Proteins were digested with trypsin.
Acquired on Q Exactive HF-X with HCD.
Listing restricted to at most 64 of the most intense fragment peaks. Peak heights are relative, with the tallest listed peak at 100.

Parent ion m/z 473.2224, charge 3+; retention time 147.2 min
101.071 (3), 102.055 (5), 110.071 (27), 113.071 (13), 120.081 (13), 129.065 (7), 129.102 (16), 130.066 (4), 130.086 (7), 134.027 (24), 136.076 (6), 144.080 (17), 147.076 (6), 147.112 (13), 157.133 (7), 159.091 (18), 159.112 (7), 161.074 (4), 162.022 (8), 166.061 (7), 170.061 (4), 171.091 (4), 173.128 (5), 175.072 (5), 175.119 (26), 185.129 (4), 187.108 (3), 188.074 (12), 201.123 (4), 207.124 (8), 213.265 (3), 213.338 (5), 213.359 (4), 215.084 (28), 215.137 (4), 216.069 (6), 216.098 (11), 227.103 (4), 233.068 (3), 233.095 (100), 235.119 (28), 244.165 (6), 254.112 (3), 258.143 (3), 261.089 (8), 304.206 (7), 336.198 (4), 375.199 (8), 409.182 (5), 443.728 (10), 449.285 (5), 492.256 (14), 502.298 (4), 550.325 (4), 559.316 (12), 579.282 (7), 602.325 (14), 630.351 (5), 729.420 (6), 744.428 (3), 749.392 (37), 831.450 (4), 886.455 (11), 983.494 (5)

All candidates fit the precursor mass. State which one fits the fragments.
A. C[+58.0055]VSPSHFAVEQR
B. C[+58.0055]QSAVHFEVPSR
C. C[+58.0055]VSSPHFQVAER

C
b and y ions matched in the spectrum: 8 for A, 1 for B and 10 for C.

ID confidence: 99%
Matched peaks:
immonium Q 101.071
immonium E 102.055
immonium H 110.071
immonium F 120.081
a1 134.027
internal-SS-CO 147.076
internal-VS-CO 159.112
internal-SS 175.072
y1 175.119
internal-VS 187.108
internal-PH-CO 207.124
a2 233.095
internal-PH 235.119
b2 261.089
y3 375.199
internal-SSPH 409.182
y7^2+ 443.728
y8^2+ 492.256
y10^2+ 579.282
y5 602.325
y6 749.392
y7 886.455
y8 983.494